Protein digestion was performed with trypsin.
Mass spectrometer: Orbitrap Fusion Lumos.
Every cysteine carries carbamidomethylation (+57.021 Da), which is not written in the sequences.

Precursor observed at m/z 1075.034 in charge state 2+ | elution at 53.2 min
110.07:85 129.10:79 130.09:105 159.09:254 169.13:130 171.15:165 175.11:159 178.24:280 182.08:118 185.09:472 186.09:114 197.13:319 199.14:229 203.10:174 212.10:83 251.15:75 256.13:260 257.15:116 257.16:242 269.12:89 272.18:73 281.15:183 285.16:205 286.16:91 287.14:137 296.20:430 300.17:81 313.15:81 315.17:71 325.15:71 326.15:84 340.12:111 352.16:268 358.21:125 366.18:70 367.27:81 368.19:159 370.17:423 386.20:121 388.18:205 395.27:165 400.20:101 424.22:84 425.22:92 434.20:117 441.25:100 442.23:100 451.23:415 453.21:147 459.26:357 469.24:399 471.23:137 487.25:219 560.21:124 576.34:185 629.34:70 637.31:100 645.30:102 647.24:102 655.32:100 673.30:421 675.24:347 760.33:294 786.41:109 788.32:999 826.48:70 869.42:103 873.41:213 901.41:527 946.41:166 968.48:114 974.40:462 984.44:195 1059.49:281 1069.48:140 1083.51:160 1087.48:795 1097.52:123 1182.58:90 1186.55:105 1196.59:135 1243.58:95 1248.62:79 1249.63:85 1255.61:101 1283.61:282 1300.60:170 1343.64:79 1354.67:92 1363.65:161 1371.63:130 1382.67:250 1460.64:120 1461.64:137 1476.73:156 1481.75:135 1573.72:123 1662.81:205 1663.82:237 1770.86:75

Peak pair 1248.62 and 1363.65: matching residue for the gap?
The observed gap, 115.03, agrees with the residue mass of aspartate (D), 115.03.

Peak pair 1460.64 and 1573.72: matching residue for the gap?
The difference is 113.08, which corresponds to leucine or isoleucine (L/I), residue mass 113.08.

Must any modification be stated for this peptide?
No modification to report.

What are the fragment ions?
m/z 182.08: y1
m/z 281.15: y2
m/z 576.34: y5
m/z 826.48: y7
m/z 1248.62: y11
m/z 1363.65: y12
m/z 1476.73: y13
m/z 1662.81: y14
m/z 203.10: b2
m/z 388.18: b5
m/z 487.25: b6
m/z 786.41: b8
m/z 1460.64: b14
m/z 1573.72: b15
m/z 185.09: b2-H2O
m/z 256.13: b3-H2O
m/z 313.15: b4-H2O
m/z 370.17: b5-H2O
m/z 469.24: b6-H2O
m/z 655.32: b7-H2O
m/z 175.11: a2
m/z 459.26: a6
m/z 186.09: AGG internal
m/z 285.16: AGGV internal
m/z 287.14: TAGG internal
m/z 296.20: PVV internal
m/z 340.12: SDH internal
m/z 366.18: DHL internal
m/z 395.27: PVVV internal
m/z 400.20: GGVW internal
m/z 453.21: SDHL internal
m/z 110.07: imm. H
m/z 159.09: imm. W
m/z 1249.63: y11 isotope
m/z 1461.64: b14 isotope
m/z 1663.82: y14 isotope

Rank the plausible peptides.
1. TTAGGVWLDGYSDHLPVVVY: 99%